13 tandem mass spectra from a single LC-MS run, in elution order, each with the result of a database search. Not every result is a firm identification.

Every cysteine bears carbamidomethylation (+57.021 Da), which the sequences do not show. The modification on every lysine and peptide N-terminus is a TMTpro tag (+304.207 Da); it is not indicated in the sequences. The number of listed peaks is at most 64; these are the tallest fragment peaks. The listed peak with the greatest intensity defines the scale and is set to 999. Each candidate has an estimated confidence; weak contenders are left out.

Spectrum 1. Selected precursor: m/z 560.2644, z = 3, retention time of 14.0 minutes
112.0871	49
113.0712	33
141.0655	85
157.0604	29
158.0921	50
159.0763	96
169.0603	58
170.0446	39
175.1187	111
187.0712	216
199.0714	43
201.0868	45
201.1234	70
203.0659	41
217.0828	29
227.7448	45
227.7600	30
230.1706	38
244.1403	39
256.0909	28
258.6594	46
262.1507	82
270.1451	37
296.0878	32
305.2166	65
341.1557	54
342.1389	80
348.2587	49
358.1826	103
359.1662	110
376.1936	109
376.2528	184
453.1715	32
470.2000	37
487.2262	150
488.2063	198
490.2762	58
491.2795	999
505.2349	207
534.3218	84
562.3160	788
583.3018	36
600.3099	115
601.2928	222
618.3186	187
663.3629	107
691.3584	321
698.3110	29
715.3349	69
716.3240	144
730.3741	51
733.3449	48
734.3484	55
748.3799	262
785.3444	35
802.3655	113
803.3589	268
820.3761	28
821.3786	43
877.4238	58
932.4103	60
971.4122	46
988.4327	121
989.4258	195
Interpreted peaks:
491.2795,b2
562.3160,b3
691.3584,b4
748.3799,b5
601.2928,y5-NH3
187.0712,int. DA
505.2349,y4
488.2063,y4-NH3
618.3186,y5
376.2528,b1
487.2262,y4-H2O
988.4327,y9
600.3099,y5-H2O
802.3655,y7
175.1187,y1
359.1662,y3-NH3
376.1936,y3
663.3629,a4
358.1826,y3-H2O
159.0763,int. DA-CO
534.3218,a3
262.1507,y2
715.3349,y6
305.2166,cleaved tag
877.4238,b6
730.3741,b5-H2O
158.0921,y1-NH3
348.2587,a1
112.0871,imm. R-NH3
971.4122,y9-NH3
201.0868,int. AE
199.0714,int. ES-H2O
244.1403,y2-H2O
785.3444,y7-NH3
698.3110,y6-NH3
217.0828,int. ES
Likeliest peptide: ADAEGESD[-18.0106]LENSR
Match probability: 55%
Other possibilities: ADAEGES[-18.0106]DLENSR (30%)
Too few site-determining ions to place the modification firmly.
Species: Homo sapiens

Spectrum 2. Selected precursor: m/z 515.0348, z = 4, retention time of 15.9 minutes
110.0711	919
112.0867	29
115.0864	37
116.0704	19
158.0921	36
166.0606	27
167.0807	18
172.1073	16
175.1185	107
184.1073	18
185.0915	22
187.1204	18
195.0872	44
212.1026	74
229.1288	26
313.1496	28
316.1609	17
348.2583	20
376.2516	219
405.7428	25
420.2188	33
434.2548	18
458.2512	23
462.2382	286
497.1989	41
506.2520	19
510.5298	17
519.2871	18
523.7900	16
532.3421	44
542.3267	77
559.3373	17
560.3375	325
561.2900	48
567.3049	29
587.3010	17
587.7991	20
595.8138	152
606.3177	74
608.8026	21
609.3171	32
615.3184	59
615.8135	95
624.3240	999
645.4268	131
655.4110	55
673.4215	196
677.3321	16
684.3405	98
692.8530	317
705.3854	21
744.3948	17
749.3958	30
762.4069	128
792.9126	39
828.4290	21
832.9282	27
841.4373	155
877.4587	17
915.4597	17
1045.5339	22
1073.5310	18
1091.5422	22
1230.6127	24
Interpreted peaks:
624.3240,y14++
110.0711,imm. H
560.3375,b3
692.8530,y15++
462.2382,y15+++
376.2516,b1
673.4215,b4
841.4373,y18++
595.8138,y13++
645.4268,a4
762.4069,y8
175.1185,y1
684.3405,y15-NH3++
615.8135,y14-NH3++
542.3267,b3-H2O
606.3177,y6
615.3184,y14-H2O++
655.4110,b4-H2O
561.2900,y18+++
195.0872,int. HG
532.3421,a3
792.9126,y17++
158.0921,y1-NH3
420.2188,y4
749.3958,y16++
567.3049,y12++
112.0867,imm. R-NH3
832.9282,y18-NH3++
229.1288,y2-NH3
405.7428,b5++
1230.6127,y14-NH3
458.2512,y9-NH3++
185.0915,int. PS
705.3854,y7
348.2583,a1
587.7991,y13-NH3++ M+1
167.0807,int. PS-H2O
434.2548,b6++
519.2871,y5
510.5298,parent-H2O++++
587.3010,y13-NH3++
744.3948,y8-H2O
316.1609,y3-NH3
523.7900,y11++
Likeliest peptide: APSIHGGSGGR[+14.0157]GVSVSSAR
Match probability: 85%
Other possibilities: -
Calculated monoisotopic mass: 2056.1098 Da
Matched intensity: 91%
Species: Homo sapiens
Residues the ladder does not order: G9-R11, S16-A18

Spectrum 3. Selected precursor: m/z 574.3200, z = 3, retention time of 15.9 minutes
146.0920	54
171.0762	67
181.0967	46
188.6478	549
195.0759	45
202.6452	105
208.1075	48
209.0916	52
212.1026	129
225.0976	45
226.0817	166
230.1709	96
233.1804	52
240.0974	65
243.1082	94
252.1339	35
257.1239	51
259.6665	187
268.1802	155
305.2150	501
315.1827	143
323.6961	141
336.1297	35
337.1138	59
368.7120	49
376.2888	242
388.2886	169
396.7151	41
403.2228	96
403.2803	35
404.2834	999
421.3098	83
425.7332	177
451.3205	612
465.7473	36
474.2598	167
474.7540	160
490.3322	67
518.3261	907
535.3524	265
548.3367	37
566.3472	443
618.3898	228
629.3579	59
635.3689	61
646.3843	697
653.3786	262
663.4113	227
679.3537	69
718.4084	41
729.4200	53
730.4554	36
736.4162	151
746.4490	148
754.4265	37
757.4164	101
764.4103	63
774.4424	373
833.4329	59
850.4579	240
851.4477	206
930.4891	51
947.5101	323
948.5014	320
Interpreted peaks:
404.2834,b1
518.3261,b2
646.3843,b3
451.3205,y1
305.2150,cleaved tag
566.3472,y2
774.4424,b4
947.5101,y6
653.3786,y3
376.2888,a1
850.4579,y5
618.3898,a3
425.7332,y5++
474.2598,y6++
736.4162,y4
746.4490,a4
212.1026,int. PN
757.4164,b4-NH3
243.1082,int. NQ
171.0762,int. T[-18.0106]S
490.3322,a2
635.3689,y3-H2O
629.3579,b3-NH3
833.4329,y5-NH3
257.1239,int. QQ
930.4891,y6-NH3
368.7120,y4++
718.4084,y4-H2O
548.3367,y2-H2O
465.7473,y6-NH3++
Likeliest peptide: VNQQPNT[-18.0106]SDK
Match probability: 85%
Other possibilities: -
Calculated monoisotopic mass: 1719.9401 Da
Matched intensity: 65%
Species: Homo sapiens
Residues the ladder does not order: none

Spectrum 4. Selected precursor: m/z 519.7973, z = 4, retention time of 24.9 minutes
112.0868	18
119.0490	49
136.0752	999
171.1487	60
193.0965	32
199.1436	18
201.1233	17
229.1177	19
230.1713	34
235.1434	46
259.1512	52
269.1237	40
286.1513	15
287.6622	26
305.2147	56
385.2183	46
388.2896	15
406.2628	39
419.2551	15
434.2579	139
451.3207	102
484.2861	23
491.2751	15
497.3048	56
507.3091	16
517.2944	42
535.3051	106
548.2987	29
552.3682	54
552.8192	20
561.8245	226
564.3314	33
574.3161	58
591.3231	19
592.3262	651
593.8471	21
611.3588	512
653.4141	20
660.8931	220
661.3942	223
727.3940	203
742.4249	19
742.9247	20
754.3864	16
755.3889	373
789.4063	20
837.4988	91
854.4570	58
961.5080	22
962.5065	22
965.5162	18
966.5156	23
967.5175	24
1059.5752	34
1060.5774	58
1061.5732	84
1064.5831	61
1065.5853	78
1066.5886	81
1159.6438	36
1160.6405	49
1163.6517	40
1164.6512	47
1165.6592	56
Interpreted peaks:
136.0752,imm. Y
592.3262,b3
611.3588,y8++
755.3889,b4
561.8245,y7++
661.3942,y9++ M+1
660.8931,y9++
727.3940,a4
434.2579,b1
535.3051,b2
451.3207,y1
837.4988,y5
171.1487,int. VV-CO
574.3161,b3-H2O
854.4570,b5
305.2147,cleaved tag
497.3048,y6++
552.3682,y2
385.2183,int. VER
517.2944,b2-H2O
406.2628,a1
564.3314,a3
484.2861,int. VVER
653.4141,y3
742.9247,y10++ M+1
552.8192,y7-H2O++
742.4249,y10++
229.1177,int. VE
199.1436,int. VV
112.0868,imm. R-NH3
201.1233,int. VE-CO
507.3091,a2
419.2551,y5++
286.1513,int. ER
Likeliest peptide: ETGYVVERPSTTK picked at isotope +1
Match probability: 99%
Other possibilities: -
Calculated monoisotopic mass: 2074.1556 Da
Matched intensity: 80%
Species: Homo sapiens
Residues the ladder does not order: P9-S10

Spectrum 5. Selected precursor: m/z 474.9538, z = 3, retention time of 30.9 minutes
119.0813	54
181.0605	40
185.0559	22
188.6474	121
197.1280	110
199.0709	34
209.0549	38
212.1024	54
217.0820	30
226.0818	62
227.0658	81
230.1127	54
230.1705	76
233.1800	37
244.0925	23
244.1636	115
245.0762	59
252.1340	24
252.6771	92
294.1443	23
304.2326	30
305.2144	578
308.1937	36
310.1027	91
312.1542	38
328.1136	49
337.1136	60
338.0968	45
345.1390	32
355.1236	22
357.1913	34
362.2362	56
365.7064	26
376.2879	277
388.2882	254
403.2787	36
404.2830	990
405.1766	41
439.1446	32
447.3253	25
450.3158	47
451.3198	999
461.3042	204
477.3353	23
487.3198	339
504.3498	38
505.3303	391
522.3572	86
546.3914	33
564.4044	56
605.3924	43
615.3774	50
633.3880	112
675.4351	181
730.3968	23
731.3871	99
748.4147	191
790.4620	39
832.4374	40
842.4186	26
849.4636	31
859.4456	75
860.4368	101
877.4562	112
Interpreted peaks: -
Likeliest peptide: no confident match

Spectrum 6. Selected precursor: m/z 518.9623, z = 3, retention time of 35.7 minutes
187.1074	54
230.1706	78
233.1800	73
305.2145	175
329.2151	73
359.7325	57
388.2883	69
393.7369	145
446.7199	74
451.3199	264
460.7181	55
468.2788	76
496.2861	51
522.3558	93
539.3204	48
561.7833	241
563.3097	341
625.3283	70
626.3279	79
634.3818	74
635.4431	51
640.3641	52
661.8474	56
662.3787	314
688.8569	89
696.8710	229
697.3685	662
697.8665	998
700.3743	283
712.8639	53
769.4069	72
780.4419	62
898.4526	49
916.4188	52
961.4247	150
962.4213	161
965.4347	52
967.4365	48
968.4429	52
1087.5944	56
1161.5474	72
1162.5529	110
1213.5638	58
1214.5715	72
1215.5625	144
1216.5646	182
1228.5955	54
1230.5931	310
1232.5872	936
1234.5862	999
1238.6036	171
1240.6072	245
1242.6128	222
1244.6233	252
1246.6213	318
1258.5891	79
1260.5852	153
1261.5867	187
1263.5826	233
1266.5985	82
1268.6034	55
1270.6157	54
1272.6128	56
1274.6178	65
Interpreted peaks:
451.3199,y1
305.2145,cleaved tag
393.7369,y4++
468.2788,b1
769.4069,b4
1087.5944,y7
640.3641,b3
635.4431,y3
539.3204,b2
Likeliest peptide: YATEEALK with a sodium ion in place of a proton (+21.982 Da); the site is not settled
Match probability: 40%
Other possibilities: -

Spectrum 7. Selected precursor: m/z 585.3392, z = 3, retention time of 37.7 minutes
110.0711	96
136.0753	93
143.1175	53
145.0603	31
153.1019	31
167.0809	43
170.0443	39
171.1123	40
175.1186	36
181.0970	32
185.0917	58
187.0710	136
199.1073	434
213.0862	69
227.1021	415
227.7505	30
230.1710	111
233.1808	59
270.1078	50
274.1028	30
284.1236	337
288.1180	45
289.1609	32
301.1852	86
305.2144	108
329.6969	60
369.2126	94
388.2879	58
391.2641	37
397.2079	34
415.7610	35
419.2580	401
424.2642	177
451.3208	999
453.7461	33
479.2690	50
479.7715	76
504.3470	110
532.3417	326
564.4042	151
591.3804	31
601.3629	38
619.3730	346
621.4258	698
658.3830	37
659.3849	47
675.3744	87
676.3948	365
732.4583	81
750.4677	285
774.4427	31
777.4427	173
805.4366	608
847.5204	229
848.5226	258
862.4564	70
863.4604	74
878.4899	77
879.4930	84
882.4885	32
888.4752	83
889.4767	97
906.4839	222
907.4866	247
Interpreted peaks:
451.3208,y1
621.4258,y3
805.4366,b5
199.1073,int. TP
227.1021,int. PE
419.2580,b1
676.3948,b4
619.3730,b3
284.1236,int. PEG
532.3417,b2
750.4677,y4
848.5226,y5 M+1
907.4866,b6 M+1
847.5204,y5
906.4839,b6
424.2642,y5++
777.4427,a5
564.4042,y2
187.0710,int. GE
504.3470,a2
305.2144,cleaved tag
889.4767,b6-H2O M+1
879.4930,a6 M+1
888.4752,b6-H2O
732.4583,y4-H2O
878.4899,a6
143.1175,int. GI-CO
270.1078,int. GET-H2O
659.3849,b4-H2O M+1
288.1180,int. GET
171.1123,int. GI
601.3629,b3-H2O
391.2641,a1
658.3830,b4-H2O
397.2079,int. PEGI
181.0970,int. TP-H2O
591.3804,a3
145.0603,int. SG
274.1028,int. SGE
Likeliest peptide: NISGETPEGIK picked at isotope +1
Match probability: 99%
Other possibilities: -
Calculated monoisotopic mass: 1751.9915 Da
Matched intensity: 84%
Species: Homo sapiens
Residues the ladder does not order: none

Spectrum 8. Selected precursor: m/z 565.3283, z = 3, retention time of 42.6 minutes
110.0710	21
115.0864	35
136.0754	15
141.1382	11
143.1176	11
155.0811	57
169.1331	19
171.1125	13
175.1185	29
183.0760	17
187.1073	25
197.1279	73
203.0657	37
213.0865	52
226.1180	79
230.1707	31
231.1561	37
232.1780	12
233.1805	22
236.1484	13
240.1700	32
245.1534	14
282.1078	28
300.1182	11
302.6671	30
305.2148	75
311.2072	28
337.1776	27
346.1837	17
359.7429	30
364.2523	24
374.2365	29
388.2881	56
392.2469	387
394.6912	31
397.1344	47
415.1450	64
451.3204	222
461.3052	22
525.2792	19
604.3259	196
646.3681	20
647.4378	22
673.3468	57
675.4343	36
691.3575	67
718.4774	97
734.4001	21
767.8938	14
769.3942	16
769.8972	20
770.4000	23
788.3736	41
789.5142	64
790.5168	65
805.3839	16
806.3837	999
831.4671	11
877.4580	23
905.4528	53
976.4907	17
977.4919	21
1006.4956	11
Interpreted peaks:
806.3837,b5
392.2469,b1
451.3204,y1
604.3259,b3
718.4774,y4
226.1180,int. AAT[-18.0106]
305.2148,cleaved tag
197.1279,int. T[-18.0106]L
691.3575,b4
790.5168,y5 M+1
789.5142,y5
415.1450,int. PDSD
673.3468,b4-H2O
155.0811,int. AT[-18.0106]
905.4528,b6
213.0865,int. PD
788.3736,b5-H2O
203.0657,int. DS
359.7429,y4++
282.1078,int. PDS-H2O
364.2523,a1
877.4580,a6
647.4378,y3
461.3052,a2
977.4919,b7 M+1
169.1331,int. T[-18.0106]L-CO
976.4907,b7
171.1125,int. VA
143.1176,int. VA-CO
300.1182,int. PDS
Likeliest peptide: SPDSDVAAT[-18.0106]LK
Match probability: 85%
Other possibilities: -
Calculated monoisotopic mass: 1692.9543 Da
Matched intensity: 79%
Species: Homo sapiens
Residues the ladder does not order: P2-D3, T9-L10

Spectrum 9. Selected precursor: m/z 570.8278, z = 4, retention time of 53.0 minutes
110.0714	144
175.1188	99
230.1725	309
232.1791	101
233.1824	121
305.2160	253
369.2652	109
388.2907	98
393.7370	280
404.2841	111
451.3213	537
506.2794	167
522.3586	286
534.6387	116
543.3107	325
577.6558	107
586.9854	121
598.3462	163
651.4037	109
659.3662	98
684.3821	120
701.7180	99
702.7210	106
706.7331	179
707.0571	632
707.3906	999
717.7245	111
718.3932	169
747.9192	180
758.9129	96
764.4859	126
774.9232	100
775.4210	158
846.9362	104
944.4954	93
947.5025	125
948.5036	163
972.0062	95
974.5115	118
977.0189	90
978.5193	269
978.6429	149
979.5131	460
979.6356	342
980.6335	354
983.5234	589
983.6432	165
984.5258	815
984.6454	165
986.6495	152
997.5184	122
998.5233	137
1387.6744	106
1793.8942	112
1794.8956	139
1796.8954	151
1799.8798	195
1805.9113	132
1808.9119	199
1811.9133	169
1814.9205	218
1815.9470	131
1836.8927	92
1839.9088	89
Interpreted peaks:
451.3213,y1
543.3107,y7++
522.3586,y2
305.2160,cleaved tag
598.3462,b5++
764.4859,y4
651.4037,y3
369.2652,b1++
758.9129,b8++
Likeliest peptide: KAEEELGELEAK with a sodium ion in place of a proton (+21.982 Da); the site is not settled
Match probability: 40%
Other possibilities: -

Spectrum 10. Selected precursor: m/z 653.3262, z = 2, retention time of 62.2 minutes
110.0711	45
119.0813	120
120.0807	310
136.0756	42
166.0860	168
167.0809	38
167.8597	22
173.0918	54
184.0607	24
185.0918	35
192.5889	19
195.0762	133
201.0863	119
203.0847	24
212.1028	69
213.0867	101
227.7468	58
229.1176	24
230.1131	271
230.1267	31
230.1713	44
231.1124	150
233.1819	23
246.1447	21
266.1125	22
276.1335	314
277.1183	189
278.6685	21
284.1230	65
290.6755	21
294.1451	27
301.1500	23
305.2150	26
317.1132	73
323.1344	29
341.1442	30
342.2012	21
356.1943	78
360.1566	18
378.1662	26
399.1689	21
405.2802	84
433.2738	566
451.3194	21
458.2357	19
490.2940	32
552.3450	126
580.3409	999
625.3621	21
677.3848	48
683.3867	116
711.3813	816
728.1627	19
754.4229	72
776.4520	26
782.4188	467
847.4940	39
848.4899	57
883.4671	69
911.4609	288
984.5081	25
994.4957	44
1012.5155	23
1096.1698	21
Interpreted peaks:
580.3409,b2
711.3813,b3
433.2738,b1
782.4188,b4
276.1335,y2-H2O
120.0807,imm. F
911.4609,b5
230.1131,int. TQ
277.1183,y2-NH3
166.0860,y1
552.3450,a2
201.0863,int. AE
683.3867,a3
405.2802,a1
754.4229,a4
212.1028,int. TQ-H2O
883.4671,a5
173.0918,int. AE-CO
994.4957,b6-H2O
294.1451,y2
305.2150,cleaved tag
378.1662,y3-NH3
984.5081,a6
203.0847,int. MA
1012.5155,b6
Likeliest peptide: QFMAETQF
Match probability: 99%
Other possibilities: -
Calculated monoisotopic mass: 1304.6396 Da
Matched intensity: 76%
Species: Homo sapiens
Specificity: one end was not made by the enzyme
Residues the ladder does not order: none

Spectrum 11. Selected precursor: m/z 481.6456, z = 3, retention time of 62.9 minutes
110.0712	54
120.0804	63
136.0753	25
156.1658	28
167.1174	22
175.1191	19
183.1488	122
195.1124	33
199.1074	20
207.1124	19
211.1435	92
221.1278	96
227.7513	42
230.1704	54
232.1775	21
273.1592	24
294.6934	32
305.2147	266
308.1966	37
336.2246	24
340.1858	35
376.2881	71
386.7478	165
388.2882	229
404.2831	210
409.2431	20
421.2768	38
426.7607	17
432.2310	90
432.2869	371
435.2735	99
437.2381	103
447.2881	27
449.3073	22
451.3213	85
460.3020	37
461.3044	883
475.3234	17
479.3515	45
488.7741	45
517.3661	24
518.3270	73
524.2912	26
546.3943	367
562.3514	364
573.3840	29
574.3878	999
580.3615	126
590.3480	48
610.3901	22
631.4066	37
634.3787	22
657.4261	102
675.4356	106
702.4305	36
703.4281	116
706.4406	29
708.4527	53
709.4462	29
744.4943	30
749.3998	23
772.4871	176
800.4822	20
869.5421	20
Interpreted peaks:
574.3878,b3
461.3044,b2
546.3943,a3
562.3514,y2
305.2147,cleaved tag
404.2831,b1
772.4871,y4
386.7478,y4++
183.1488,int. LP-CO
675.4356,y3
657.4261,y3-H2O
435.2735,y5++
211.1435,int. LP
451.3213,y1
376.2881,a1
308.1966,int. LPP
195.1124,int. PP
167.1174,int. PP-CO
869.5421,y5
426.7607,y5-NH3++
Likeliest peptide: VGLPPLE[-18.0106]K
Match probability: 75%
Other possibilities: -

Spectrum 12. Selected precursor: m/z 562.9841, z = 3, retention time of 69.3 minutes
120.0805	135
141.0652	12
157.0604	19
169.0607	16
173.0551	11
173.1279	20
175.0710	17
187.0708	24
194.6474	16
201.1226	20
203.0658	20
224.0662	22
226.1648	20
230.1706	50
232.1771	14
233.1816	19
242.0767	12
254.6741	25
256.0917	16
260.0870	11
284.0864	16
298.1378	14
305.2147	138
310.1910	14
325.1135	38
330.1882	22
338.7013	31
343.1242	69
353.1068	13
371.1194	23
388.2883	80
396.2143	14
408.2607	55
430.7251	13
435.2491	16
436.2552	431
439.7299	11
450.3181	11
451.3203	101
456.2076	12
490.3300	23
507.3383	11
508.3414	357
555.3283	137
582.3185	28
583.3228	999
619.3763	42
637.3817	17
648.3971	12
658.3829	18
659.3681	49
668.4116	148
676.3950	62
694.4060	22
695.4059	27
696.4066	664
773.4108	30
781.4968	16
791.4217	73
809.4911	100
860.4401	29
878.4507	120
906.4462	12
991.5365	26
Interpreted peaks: -
Likeliest peptide: not identified

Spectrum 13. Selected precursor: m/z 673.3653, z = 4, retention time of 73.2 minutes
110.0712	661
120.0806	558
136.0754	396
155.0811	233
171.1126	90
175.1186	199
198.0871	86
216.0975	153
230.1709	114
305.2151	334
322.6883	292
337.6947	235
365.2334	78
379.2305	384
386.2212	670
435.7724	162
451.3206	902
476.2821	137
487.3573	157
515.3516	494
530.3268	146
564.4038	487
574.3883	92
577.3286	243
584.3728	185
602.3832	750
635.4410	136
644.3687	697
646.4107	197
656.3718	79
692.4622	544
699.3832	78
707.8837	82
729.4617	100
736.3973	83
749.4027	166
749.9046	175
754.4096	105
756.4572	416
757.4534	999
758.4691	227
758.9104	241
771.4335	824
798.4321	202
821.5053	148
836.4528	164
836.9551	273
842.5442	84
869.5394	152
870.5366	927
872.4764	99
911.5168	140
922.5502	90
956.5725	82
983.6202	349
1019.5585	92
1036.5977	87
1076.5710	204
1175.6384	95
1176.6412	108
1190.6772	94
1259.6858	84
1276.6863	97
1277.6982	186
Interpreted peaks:
771.4335,y7
602.3832,b3
386.2212,y7++
110.0712,imm. H
120.0806,imm. F
515.3516,b2
756.4572,b5
136.0754,imm. Y
305.2151,cleaved tag
836.9551,b14++ M+1
577.3286,y5
337.6947,y6++
155.0811,int. PG
1076.5710,y10
175.1186,y1
1277.6982,b10
584.3728,b3-H2O
749.9046,b12-H2O++ M+1
749.4027,b12-H2O++
836.4528,b14++
487.3573,a2
869.5394,b6
476.2821,y4
1176.6412,y11 M+1
754.4096,y7-NH3
872.4764,y8
1276.6863,y12
1175.6384,y11
1190.6772,b9
574.3883,a3
1019.5585,y9
171.1126,int. GL
1259.6858,b10-H2O
707.8837,b11++
956.5725,b7
656.3718,y6-H2O
Likeliest peptide: PISPGLSYASHTVGFTPPTSLTR
Match probability: 99%
Other possibilities: -
Calculated monoisotopic mass: 2689.4400 Da
Matched intensity: 53%
Species: Homo sapiens
Residues the ladder does not order: P1-I2, P4-G5, Y8-A9, S20-T22

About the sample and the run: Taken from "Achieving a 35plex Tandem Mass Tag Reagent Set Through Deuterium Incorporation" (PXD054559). Sample origin: Homo sapiens. Conditions of this sample: material: cells. Cleavage enzyme: trypsin. Fragmentation used: HCD.